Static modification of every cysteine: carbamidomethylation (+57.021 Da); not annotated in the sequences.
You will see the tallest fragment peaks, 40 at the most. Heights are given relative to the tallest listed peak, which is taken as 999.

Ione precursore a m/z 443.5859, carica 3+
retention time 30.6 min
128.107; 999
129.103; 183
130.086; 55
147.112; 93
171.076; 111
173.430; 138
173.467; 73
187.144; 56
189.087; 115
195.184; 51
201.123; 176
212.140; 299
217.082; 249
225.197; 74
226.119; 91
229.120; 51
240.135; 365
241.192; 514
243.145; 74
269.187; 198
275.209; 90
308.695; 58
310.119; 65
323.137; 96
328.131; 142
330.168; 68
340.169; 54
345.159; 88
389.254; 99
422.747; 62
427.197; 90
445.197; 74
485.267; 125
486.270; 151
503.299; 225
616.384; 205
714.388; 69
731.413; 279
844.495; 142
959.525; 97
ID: (+42.01)-IITDLDLNNKK
Assignment confidence: 45%
Runners-up: (+42.01)-LITDLDLNNKK (45%)
The sequence fits with Ile and with Leu.
Neutral mass: 1327.736 Da
Assignments, taking the likeliest candidate: y1 147.112 | y2 275.209 | y3 389.254 | y4 503.299 | y5 616.384 | y5++ 308.695 | y6 731.413 | y7 844.495 | y7++ 422.747 | y8 959.525 | b2 269.187 | b4 485.267 | y1-H2O 129.103 | y1-NH3 130.086 | y4-NH3 486.270 | y6-NH3 714.388 | a1 128.107 | a2 241.192 | internal TD-CO 189.087 | internal DL-CO 201.123 | internal TD 217.082 | internal DL 229.120 | internal NK 243.145 | internal ITD 330.168 | internal TDLD 445.197

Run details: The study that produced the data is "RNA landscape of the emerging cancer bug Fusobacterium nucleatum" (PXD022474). The sample analysed here came from Fusobacterium nucleatum subsp. nucleatum ATCC 23726. The study maps the RNA landscape of Fusobacterium nucleatum and tests the regulatory sRNA FoxI by proteomics. Total protein or outer membrane fractions were analysed from bacteria carrying an empty vector, a FoxI overexpression plasmid, or a plasmid expressing the mutant FoxI-3C, with a gel region of interest analysed. Sample details: strain: ATCC 23726. The proteins underwent trypsin digestion. Data were collected with HCD fragmentation on Orbitrap Fusion.